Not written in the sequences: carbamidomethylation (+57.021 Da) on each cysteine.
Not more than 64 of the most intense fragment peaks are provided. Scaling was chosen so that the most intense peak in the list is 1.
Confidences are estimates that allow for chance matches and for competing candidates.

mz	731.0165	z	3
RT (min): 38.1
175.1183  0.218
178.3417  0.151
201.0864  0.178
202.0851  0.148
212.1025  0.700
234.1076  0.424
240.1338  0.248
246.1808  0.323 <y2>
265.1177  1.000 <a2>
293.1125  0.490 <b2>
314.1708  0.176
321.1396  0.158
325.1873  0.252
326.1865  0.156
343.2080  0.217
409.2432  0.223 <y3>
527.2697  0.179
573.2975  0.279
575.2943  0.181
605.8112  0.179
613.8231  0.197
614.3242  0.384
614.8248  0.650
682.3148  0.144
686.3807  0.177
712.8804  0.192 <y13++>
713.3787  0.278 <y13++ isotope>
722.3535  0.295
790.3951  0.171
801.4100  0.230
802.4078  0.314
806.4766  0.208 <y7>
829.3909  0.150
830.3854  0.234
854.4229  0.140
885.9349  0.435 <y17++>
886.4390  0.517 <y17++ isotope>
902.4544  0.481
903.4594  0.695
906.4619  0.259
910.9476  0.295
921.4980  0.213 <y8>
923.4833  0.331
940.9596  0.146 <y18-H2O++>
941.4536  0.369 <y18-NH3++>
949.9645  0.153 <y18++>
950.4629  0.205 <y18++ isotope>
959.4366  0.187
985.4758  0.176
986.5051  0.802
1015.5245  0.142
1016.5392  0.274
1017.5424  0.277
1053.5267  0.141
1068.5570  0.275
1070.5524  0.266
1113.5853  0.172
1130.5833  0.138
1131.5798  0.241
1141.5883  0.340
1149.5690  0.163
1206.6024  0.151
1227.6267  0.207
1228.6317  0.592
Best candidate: YEQGSSDGGNKFDGLNLYVK (fairly confident, 90%)
PTMs: none
Monoisotopic mass: 2190.0229 Da
Mass error: +2.2 ppm
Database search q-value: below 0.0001
Stretches of unproven order: Y1-E2, G4-D7, G8-F12, G14-L17, V19-K20
Probable co-eluting peptide: MTPNITDITEPAR (2+), giving 175.12 y1 | 343.21 y3 | 573.30 y5 | 686.38 y6 | 801.41 y7 | 902.45 y8

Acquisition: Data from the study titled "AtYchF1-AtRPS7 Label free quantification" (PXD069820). In terms of species, the sample is from Arabidopsis thaliana. Sample details: material: whole seedlings; time: 11 days old. Protein cleavage by trypsin. Mass spectrometer: Orbitrap Fusion Lumos. Fragmentation method: HCD.